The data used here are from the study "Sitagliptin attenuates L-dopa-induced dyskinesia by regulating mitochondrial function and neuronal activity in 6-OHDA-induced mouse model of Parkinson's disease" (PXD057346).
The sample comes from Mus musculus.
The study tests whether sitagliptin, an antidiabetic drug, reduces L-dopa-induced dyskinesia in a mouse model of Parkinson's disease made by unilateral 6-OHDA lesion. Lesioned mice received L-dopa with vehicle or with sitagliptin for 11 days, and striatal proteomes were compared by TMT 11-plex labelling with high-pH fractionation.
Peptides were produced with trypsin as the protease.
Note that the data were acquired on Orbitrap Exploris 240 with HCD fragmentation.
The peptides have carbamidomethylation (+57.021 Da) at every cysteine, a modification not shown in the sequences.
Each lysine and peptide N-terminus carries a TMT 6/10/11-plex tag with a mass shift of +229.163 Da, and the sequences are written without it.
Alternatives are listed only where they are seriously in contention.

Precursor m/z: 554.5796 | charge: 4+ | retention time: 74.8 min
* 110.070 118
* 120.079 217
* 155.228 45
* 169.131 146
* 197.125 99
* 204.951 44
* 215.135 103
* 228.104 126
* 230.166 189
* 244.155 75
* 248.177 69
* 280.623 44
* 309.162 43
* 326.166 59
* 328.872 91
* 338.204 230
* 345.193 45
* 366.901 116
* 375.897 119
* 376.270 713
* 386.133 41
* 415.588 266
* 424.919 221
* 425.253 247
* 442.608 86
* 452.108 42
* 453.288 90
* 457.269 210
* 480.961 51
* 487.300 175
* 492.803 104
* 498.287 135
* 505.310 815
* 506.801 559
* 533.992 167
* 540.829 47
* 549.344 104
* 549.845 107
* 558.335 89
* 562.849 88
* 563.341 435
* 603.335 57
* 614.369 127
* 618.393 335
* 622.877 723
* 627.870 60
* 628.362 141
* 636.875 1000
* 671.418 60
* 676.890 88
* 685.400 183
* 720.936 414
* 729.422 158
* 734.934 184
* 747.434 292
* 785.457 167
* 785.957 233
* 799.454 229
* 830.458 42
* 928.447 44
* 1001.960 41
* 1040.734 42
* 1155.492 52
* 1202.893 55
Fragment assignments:
y1 +K 376.270
y2 +E 505.310
y3 +L 618.393
y4 +E 747.434
b3 +RVE 614.369
b6 2+ +RLE 506.801
b6 3+ 338.204
b7 2+ +L 563.341
b7 3+ 375.897
b8 2+ +F 636.875
b8 3+ 424.919
b9 2+ +P 685.400
b9 3+ 457.269
b10 2+ +V 734.934
b11 2+ +E 799.454
y2-H2O 487.300
y2-H2O 2+ 244.155
y4-H2O 729.422
b6-NH3 2+ 498.287
b8-H2O 2+ 627.870
b8-NH3 2+ 628.362
b9-NH3 2+ 676.890
int. PV-CO 169.131
int. PV 197.125
int. PVE 326.166
immonium F 120.079
tag ion 230.166
b8 3+ M+1 425.253
Putative IDs: {"RVERLELFPVELEK": "99%"}
Chemical formula: C96[13C]8H173N23[15N]2O27; Mass error: -11.2 ppm; Share of listed intensity explained: 65%; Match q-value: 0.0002; From protein: Neurabin-2 (Ppp1r9b, Q6R891); Protein positions: 488-501; Measured neutral mass: 2214.289 Da; Residues the ladder does not order: R1-E3, R4-E6